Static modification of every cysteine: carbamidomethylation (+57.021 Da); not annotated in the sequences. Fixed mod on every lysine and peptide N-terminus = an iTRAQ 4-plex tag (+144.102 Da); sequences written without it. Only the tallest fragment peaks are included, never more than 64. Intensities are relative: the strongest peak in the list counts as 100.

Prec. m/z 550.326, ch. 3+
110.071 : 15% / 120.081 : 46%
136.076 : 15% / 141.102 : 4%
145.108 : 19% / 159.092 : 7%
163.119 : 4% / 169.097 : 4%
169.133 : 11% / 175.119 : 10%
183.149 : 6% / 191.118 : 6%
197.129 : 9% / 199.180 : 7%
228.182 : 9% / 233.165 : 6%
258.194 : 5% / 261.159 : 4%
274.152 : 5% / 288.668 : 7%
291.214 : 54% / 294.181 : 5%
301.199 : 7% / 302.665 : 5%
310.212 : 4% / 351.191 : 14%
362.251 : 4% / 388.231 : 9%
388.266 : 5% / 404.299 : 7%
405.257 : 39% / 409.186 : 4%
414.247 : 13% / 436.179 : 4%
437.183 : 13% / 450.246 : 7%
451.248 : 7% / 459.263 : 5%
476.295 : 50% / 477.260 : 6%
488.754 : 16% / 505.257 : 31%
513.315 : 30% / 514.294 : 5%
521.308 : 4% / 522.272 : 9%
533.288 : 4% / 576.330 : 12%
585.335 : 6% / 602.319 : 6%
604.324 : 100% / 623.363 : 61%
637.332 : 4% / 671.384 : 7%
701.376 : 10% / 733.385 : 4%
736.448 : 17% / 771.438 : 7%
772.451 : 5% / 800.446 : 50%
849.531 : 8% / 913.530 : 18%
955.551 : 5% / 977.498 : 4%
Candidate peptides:
#1 LSCVPVLIFANK: very strong
Molecular formula: C71[13C]6H129N17[15N]2O18S
Calculated monoisotopic mass: 1647.9626 Da
Matched intensity: 65%
Bond coverage: 10 of 11
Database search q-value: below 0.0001
Protein: ADP-ribosylation factor-like protein 3 (Arl3, Q9WUL7)
Residues: 116-127
Protein's organism: Mus musculus
Observed mass: 1647.956 Da
Residues the ladder does not order: S2-C3
Peak annotations: 291.214 [y(1)] | 405.257 [y(2)] | 476.295 [y(3)] | 623.363 [y(4)] | 736.448 [y(5)] | 849.531 [y(6)] | 258.194 [b(1)] | 505.257 [b(3)] | 604.324 [b(4)] | 701.376 [b(5)] | 800.446 [b(6)] | 913.530 [b(7)] | 388.231 [y(2)-NH3] | 477.260 [a(3)] | 576.330 [a(4)] | 772.451 [a(6)] | 169.133 [VP-CO internal] | 197.129 [VP internal] | 233.165 [IF-CO internal] | 261.159 [IF internal] | 310.212 [PVL internal] | 120.081 [F immonium] | 145.108 [cleaved tag]

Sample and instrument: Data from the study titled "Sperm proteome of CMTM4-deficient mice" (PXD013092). This sample is of Mus musculus origin. Recorded for this sample: material: sperm; itraq mix: Cmtm4 knockout and wild type. Protease for the digest: trypsin. The instrument used was Q Exactive.